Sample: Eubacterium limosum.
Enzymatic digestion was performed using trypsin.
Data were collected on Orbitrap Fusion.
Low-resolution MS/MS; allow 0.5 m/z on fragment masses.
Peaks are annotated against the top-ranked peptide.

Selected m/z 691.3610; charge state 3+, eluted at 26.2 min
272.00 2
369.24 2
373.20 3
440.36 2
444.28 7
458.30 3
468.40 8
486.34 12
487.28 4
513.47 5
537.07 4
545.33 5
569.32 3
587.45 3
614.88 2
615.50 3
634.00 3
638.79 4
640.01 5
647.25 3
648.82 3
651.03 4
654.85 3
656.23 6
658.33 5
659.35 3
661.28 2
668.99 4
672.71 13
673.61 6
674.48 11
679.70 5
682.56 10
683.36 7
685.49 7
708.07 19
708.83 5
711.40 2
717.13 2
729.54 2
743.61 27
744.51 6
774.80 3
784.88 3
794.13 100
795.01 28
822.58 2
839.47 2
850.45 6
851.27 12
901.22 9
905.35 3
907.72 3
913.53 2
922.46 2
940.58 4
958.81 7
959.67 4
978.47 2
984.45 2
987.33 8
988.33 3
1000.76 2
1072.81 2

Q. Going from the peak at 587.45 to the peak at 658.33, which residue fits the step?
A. The step is 70.88; alanine (A) has residue mass 71.04 and matches it.

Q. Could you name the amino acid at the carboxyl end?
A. Residue: lysine (K).

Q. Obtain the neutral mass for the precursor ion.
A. By the relation M = (m/z − 1.00728) × 3, M is 2071.061 Da.

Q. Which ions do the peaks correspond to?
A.
373.20 b4
486.34 b5
487.28 b5 isotope
537.07 y10++
569.32 b6-H2O
587.45 b6
614.88 y11++
658.33 b7
672.71 y12++
674.48 y6
708.07 y13++
729.54 b8
743.61 y14++
794.13 y15++
901.22 y17++

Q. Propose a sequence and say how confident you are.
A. VGDTITAADRPATEPLPGYK, high, 99%